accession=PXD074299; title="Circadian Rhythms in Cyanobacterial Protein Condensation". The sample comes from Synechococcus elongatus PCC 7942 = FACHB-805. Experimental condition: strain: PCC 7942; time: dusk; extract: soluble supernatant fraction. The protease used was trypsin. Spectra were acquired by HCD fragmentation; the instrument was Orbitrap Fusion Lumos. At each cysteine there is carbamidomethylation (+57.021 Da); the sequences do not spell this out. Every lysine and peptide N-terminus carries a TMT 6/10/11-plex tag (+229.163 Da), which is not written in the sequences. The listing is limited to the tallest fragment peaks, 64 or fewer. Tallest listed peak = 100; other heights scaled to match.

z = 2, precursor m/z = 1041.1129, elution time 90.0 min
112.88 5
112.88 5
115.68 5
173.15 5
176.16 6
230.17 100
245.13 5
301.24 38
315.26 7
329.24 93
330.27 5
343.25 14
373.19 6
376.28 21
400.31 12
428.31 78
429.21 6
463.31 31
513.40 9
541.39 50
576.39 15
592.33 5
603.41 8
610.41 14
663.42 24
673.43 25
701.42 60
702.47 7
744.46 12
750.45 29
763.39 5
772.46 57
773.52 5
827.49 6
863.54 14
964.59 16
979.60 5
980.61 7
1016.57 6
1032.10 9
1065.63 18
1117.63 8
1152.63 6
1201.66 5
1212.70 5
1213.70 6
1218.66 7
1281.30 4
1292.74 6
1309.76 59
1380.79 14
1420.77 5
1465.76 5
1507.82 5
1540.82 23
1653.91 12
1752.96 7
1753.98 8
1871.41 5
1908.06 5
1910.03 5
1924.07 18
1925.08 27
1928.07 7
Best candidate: VVLCAPFTTLSSLSK [probable, 90%]
Modified residues: only the fixed ones
Calculated mass: 2080.2008 Da
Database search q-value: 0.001
Order not shown by the fragments: none
Fragment matches: 230.17 [cleaved tag], 245.13 [int. PF], 301.24 [a1], 329.24 [b1], 373.19 [int. VLC], 376.28 [y1], 400.31 [a2], 428.31 [b2], 463.31 [y2], 513.40 [a3], 541.39 [b3], 576.39 [y3], 663.42 [y4], 673.43 [a4], 701.42 [b4], 744.46 [a5], 750.45 [y5], 772.46 [b5], 863.54 [y6], 964.59 [y7], 1016.57 [b7], 1032.10 [p-H2O++], 1065.63 [y8], 1117.63 [b8], 1212.70 [y9], 1213.70 [y9 iso1], 1292.74 [y10-NH3], 1309.76 [y10], 1380.79 [y11], 1540.82 [y12], 1653.91 [y13], 1752.96 [y14], 1753.98 [y14 iso1]